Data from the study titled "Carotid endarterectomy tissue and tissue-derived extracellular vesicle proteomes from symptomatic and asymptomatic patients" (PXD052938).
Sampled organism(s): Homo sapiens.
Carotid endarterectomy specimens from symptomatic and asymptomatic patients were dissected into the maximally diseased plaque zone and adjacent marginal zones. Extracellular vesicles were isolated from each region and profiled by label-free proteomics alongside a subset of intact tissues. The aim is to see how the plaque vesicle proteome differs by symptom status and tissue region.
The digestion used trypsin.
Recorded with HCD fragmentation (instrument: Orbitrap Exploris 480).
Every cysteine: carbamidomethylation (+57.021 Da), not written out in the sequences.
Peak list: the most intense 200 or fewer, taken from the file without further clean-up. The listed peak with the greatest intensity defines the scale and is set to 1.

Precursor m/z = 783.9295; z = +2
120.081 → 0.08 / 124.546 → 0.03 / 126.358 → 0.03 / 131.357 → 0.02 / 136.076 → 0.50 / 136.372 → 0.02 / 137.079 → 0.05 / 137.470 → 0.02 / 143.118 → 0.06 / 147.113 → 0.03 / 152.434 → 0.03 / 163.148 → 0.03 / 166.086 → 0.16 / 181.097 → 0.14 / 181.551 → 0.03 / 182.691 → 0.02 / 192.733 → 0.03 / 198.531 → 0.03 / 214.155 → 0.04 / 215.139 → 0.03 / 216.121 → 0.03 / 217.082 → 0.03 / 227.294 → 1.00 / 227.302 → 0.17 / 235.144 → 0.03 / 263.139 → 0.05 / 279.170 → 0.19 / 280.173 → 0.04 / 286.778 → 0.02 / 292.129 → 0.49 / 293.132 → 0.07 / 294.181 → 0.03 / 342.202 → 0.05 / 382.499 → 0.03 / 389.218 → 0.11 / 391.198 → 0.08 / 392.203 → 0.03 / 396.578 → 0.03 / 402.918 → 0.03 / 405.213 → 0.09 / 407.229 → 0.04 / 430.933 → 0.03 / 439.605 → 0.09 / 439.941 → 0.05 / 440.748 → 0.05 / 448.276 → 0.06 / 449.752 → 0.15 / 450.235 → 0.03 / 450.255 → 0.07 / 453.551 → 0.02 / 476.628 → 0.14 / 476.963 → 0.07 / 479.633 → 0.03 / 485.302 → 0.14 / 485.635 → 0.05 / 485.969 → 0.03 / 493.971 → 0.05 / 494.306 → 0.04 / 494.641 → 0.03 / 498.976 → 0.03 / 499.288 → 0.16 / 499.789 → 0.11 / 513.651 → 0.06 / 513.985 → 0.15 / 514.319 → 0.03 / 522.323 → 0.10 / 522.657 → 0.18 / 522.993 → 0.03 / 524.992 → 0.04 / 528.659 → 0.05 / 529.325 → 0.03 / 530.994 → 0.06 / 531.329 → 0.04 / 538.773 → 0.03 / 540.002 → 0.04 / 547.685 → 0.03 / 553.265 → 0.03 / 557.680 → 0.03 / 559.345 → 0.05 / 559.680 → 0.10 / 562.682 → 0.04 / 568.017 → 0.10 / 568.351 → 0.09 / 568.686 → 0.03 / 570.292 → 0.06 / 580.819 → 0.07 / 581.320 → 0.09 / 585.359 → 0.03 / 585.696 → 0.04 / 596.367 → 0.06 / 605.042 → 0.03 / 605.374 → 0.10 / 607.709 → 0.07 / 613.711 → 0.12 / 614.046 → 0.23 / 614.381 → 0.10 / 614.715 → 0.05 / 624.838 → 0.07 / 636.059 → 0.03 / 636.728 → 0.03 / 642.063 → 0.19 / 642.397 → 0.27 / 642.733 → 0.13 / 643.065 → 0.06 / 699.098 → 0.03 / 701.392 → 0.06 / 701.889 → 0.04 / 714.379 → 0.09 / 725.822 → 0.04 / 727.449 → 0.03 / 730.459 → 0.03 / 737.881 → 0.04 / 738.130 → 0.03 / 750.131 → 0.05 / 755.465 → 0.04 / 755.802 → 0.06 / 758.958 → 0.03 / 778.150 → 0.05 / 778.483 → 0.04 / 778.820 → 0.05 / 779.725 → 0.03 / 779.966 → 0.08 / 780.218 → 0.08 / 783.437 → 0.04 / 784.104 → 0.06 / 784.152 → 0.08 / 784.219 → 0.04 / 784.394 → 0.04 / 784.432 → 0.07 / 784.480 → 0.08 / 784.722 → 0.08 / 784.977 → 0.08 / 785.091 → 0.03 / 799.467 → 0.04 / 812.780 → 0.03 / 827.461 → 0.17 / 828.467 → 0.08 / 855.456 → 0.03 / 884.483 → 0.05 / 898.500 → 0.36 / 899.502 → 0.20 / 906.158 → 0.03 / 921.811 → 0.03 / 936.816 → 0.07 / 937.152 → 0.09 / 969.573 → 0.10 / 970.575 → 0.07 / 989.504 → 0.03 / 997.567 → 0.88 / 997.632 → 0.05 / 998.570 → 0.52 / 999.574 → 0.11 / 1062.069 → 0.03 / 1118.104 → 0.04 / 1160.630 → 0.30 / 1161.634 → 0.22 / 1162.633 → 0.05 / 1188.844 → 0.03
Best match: TLDREVIAVYQLF
Reliability: secure, 99%
Modifications: none
Chemical formula: C73H115N17O21
Precursor mass error: -0.6 ppm
Explained intensity: 40%
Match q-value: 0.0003
Protein: Cadherin-13 (CDH13, P55290)
Location: 202-214
Termini: one end was not made by the enzyme
Fragment annotation: 166.086 -> y1; 279.170 -> y2; 407.229 -> y3; 570.292 -> y4; 215.139 -> b2; 714.379 -> b6; 827.461 -> b7; 898.500 -> b8; 449.752 -> b8 2+; 997.567 -> b9; 499.288 -> b9 2+; 1160.630 -> b10; 580.819 -> b10 2+; 701.392 -> b12 2+; 389.218 -> y3-H2O; 553.265 -> y4-NH3; 440.748 -> b8-H2O 2+; 799.467 -> a7; 969.573 -> a9; 342.202 -> int EVI; 391.198 -> int VYQ; 405.213 -> int YQL; 120.081 -> imm F; 136.076 -> imm Y; 137.079 -> imm Y iso1; 280.173 -> y2 iso1; 392.203 -> int VYQ iso1; 450.255 -> b8 2+ iso1; 499.789 -> b9 2+ iso1; 581.320 -> b10 2+ iso1; 701.889 -> b12 2+ iso1; 828.467 -> b7 iso1; 899.502 -> b8 iso1; 970.575 -> a9 iso1; 998.570 -> b9 iso1; 999.574 -> b9 iso2; 1161.634 -> b10 iso1; 1162.633 -> b10 iso2